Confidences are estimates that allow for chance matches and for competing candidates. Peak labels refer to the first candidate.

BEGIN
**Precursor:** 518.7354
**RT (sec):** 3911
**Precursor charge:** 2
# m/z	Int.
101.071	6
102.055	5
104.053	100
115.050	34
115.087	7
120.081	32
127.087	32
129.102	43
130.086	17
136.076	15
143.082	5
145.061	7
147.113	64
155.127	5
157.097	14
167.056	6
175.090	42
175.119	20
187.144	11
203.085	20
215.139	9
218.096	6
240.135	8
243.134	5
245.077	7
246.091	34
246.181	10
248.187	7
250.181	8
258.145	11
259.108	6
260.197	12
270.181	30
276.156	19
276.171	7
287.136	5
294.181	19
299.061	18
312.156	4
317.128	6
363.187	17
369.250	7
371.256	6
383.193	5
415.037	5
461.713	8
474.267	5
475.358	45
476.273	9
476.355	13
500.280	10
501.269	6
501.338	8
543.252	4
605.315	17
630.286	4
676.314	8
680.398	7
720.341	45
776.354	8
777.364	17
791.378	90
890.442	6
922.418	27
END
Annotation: {"102.055": "E immonium", "104.053": "M immonium", "115.050": "b1", "129.102": "y1-H2O", "130.086": "y1-NH3", "147.113": "y1", "175.090": "int MA-CO", "203.085": "int MA", "215.139": "int EL-CO", "218.096": "a2", "243.134": "int EL", "245.077": "int DE", "246.091": "b2", "258.145": "y2-H2O", "276.156": "y2", "317.128": "b3", "363.187": "y3", "461.713": "y8++", "476.273": "y4", "605.315": "y5", "720.341": "y6", "791.378": "y7", "922.418": "y8"}
First choice: [Carbamyl]-AMADELSEK, 99%
Formula: C41H69N11O18S | Calculated mass: 1035.4543 Da | Mass error: +1.9 ppm | Backbone bonds with an ion: 8 of 8 | From protein: Caveolin-1 (CAV1, Q03135) | Position in protein: 31-39 | Species: Homo sapiens | Precursor neutral mass: 1035.456 Da | Stretches of unproven order: none

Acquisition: Sample source (organism): Homo sapiens. Proteins were digested with trypsin. Tandem mass spectra were obtained by HCD.